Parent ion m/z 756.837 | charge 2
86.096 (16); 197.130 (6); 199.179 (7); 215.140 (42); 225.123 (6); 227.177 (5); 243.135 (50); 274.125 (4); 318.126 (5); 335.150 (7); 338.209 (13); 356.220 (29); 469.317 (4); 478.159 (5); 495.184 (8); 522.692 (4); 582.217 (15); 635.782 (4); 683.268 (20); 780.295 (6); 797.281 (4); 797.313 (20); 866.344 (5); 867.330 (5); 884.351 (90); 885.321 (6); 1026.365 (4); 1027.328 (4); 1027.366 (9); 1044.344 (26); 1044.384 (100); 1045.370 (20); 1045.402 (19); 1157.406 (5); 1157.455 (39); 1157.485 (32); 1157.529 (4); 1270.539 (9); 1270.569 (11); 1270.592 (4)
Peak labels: y8+ 1044.384; y7+ 884.351; b2+ 243.135; a2+ 215.140; y9+ 1157.455; b3+ 356.220; y5+ 683.268; y6+ 797.313; Imm-L/I 86.096; y4+ 582.217; b3-H2O+ 338.209; y10+ 1270.539; y3+ 495.184; y2+ 335.150; b2-H2O+ 225.123; y6-NH3+ 780.295; internal LL 227.177; y3-NH3+ 478.159; y7-NH3+ 867.330; y2-NH3+ 318.126; y7-H2O+ 866.344; internal LC[+57.0215] 274.125; y8-H2O+ 1026.365; y8-NH3+ 1027.328; y10++ 635.782; y8++ 522.692
Assignment: ELLLC[+57.0215]SNTSC[+57.0215]C[+57.0215]R
Confidence: high
Formula: C58H101N19O22S3
Explained intensity: 77%
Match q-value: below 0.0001
Species: Homo sapiens
Precursor neutral mass: 1511.659 Da
Residues whose order the peaks leave open: E1-L2, C11-R12

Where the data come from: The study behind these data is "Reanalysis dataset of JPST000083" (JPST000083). The sample was obtained from Homo sapiens. Recorded for this sample: strain: 414C2 induced pluripotent stem cell line; material: cells. Cleavage enzyme: trypsin. Spectra from TripleTOF 5600.